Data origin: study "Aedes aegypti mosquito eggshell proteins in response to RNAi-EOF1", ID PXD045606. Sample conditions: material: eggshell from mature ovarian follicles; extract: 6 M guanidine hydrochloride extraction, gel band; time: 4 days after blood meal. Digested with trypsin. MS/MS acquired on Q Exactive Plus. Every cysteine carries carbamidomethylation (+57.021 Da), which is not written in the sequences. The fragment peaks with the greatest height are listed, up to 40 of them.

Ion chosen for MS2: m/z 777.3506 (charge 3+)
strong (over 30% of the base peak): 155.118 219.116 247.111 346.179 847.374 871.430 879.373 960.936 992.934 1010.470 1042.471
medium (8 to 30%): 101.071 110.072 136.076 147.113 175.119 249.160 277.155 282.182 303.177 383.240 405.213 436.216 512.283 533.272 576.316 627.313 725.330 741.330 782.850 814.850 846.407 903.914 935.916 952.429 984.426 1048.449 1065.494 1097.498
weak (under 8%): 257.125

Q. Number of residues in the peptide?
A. The peptide has 19 residues.

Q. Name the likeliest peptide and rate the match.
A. M(+15.99)VVNIEM(+15.99)NFTASDREEEQR
P(correct): 99%
Runners-up: none in contention

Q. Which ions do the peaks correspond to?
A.
m/z 101.071: Q immonium
m/z 175.119: y1
m/z 219.116: a2
m/z 247.111: b2
m/z 282.182: b3-CH4SO
m/z 303.177: y2
m/z 346.179: b3
m/z 741.330: y12(2+)
m/z 782.850: y13-CH4SO(2+)
m/z 814.850: y13(2+)
m/z 846.407: y6
m/z 847.374: y14-CH4SO(2+)
m/z 879.373: y14(2+)
m/z 903.914: y15-CH4SO(2+)
m/z 935.916: y15(2+)
m/z 960.936: y16-CH4SO(2+)
m/z 984.426: y16-NH3(2+)
m/z 992.934: y16(2+)
m/z 1010.470: y17-CH4SO(2+)
m/z 1042.471: y17(2+)

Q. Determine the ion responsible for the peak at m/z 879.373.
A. That's y14(2+) at m/z 879.373, in other words the last 14 residues (EMNFTASDREEEQR), charge 2+.

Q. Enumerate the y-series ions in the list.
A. y1, y2, y6, y12, y13, y14, y15, y16 and y17.

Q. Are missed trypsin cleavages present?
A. 1, on the C-terminal side of R14.